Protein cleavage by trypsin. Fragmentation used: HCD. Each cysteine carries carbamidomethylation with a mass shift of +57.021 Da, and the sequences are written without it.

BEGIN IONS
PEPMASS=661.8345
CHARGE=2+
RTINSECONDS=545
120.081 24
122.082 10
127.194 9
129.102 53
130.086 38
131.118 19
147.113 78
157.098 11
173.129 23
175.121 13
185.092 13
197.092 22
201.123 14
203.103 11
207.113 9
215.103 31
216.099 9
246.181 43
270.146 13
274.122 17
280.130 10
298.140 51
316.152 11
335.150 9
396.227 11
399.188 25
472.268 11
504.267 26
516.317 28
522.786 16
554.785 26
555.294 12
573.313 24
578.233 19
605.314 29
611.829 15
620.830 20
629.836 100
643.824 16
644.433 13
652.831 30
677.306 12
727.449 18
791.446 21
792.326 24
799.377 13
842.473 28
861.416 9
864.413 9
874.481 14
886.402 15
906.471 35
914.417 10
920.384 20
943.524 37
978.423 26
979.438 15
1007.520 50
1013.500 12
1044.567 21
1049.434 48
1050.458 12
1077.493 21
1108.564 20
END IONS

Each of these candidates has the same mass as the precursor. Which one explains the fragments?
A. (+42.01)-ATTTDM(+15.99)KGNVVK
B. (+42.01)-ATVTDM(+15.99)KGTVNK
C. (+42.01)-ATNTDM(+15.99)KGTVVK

Answer: A ((+42.01)-ATTTDM(+15.99)KGNVVK).

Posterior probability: 99%
Peak annotations:
129.102  y1-H2O
130.086  y1-NH3
147.113  y1
185.092  internal TT-H2O
197.092  b2-H2O
203.103  internal TT
215.103  b2
246.181  y2
298.140  b3-H2O
316.152  b3
396.227  y7++
399.188  b4-H2O
472.268  y9-CH4SO++
504.267  y9++
516.317  y5
522.786  y10-CH4SO++
554.785  y10++
573.313  y11-CH4SO++
605.314  y11++
629.836  prec-CH4SO++
652.831  prec-H2O++
727.449  y7-CH4SO
791.446  y7
842.473  y8-CH4SO
906.471  y8
914.417  b9-CH4SO
943.524  y9-CH4SO
978.423  b9
1007.520  y9
1044.567  y10-CH4SO
1077.493  b10
1108.564  y10